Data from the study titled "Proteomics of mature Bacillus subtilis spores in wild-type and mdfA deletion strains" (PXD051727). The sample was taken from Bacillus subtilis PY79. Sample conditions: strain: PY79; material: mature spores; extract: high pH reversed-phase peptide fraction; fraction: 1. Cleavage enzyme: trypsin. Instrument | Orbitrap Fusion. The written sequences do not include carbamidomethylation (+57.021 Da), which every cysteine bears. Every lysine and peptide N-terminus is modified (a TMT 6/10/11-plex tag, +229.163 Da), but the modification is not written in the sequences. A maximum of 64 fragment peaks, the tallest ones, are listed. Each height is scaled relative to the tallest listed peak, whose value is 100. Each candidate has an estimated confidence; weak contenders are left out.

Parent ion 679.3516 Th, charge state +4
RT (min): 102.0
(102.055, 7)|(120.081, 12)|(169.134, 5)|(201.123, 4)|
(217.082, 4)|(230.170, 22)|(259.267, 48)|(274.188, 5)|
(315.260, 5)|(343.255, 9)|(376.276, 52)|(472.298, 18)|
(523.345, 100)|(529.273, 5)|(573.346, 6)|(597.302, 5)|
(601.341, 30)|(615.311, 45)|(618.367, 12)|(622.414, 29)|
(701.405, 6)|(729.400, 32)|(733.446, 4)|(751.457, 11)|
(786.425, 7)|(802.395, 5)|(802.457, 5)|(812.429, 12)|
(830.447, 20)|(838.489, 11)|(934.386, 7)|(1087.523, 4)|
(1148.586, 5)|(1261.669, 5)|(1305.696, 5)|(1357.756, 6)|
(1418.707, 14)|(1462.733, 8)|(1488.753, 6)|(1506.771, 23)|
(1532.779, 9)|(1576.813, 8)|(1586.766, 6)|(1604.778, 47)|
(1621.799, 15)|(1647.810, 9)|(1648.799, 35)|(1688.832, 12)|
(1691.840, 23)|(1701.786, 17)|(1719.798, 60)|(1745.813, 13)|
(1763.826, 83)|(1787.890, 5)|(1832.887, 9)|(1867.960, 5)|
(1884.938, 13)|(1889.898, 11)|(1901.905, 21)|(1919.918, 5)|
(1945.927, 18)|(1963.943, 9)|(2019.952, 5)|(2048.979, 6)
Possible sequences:
  IEEQTPVGVLEADDLSEVFK, carrying a calcium ion in place of two protons (+37.947 Da) at an undetermined site [90%]
Peaks accounted for: {"y1 +K": 376.28, "y2 +F": 523.35, "y3 +V": 622.41, "y4 +E": 751.46, "y5 +S": 838.49, "y13": 1688.83, "y14 +V": 1787.89, "y15 +P": 1884.94, "y17^4 +QT": 529.27, "b1 +I": 343.26, "b2 +E": 472.30, "b3 +E": 601.34, "b4 +Q": 729.40, "b5 +T": 830.45, "b11": 1462.73, "b13 +AD": 1648.80, "b14 +D": 1763.83, "b16 +LS": 1963.94, "y4-H2O": 733.45, "b14-H2O": 1745.81, "b16-H2O": 1945.93, "a1": 315.26, "a3": 573.35, "a4": 701.41, "a5": 802.46, "internal-LS": 201.12, "internal-SE": 217.08, "Imm-E": 102.06, "Imm-F": 120.08, "cleaved tag": 230.17}